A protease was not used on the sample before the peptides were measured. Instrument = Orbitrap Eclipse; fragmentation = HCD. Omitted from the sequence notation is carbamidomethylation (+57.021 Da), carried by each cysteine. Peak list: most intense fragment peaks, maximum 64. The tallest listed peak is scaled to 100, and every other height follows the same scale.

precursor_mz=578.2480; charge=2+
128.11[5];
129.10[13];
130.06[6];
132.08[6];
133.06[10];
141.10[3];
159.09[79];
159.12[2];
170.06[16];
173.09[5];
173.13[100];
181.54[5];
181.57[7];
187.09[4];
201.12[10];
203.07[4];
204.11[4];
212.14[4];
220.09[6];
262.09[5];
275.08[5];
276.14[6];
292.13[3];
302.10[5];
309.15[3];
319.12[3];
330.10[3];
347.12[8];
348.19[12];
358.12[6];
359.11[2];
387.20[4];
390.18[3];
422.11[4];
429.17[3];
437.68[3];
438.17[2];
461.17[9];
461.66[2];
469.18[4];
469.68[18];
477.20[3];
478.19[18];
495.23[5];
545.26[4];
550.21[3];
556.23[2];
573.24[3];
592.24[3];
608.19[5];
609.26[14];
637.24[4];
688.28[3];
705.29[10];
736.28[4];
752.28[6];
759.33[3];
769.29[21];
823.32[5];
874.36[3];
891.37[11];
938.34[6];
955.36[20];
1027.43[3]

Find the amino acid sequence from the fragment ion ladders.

Precursor (2+) at m/z 578.2480: neutral mass 1154.481 Da.

y ladder, starting at 19.018 for water plus a proton, read from the C-terminus:
y1 133.06: +114.04 = N
y2 220.09: +87.03 = S
y3 348.19: +128.10 = K
y4 495.23: +147.04 = M(+15.99)
y5 609.26: +114.03 = N
y6 769.29: +160.03 = C(+57.02)
y7 955.36: +186.07 = W
What remains between the final y ion and the whole peptide (MH+)? 200.13 = a gap, perhaps L/I + S, or T + V

Series: b; read from: N-terminus; start: a proton (1.007):
b2 201.12: +200.11 = a gap, perhaps L/I + S, or T + V
b3 387.20: +186.08 = W

Result: [200.11 Da]WCNM(ox)KSN, incomplete where a mass is shown.

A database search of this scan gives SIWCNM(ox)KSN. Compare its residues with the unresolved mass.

Gap 200.11 -> SI (200.116)
Calculated mass 1154.485 Da; observed 1154.481 Da.

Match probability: 0.99
Annotated peaks: 133.06 (y1) | 159.09 (imm(W)) | 173.13 (a2) | 201.12 (b2) | 203.07 (y2-NH3) | 220.09 (y2) | 262.09 (internal NM(ox)) | 275.08 (internal CN) | 276.14 (internal M(ox)K) | 347.12 (internal WC) | 348.19 (y3) | 387.20 (b3) | 390.18 (internal NM(ox)K) | 422.11 (internal CNM(ox)) | 469.18 (y7-H2O^2) | 469.68 (y7-NH3^2) | 477.20 (y4-H2O) | 478.19 (y7^2) | 495.23 (y4) | 545.26 (y5-CH4SO) | 550.21 (internal CNM(ox)K) | 592.24 (y5-NH3) | 608.19 (internal WCNM(ox)) | 609.26 (y5) | 705.29 (y6-CH4SO) | 752.28 (y6-NH3) | 769.29 (y6) | 891.37 (y7-CH4SO) | 938.34 (y7-NH3) | 955.36 (y7)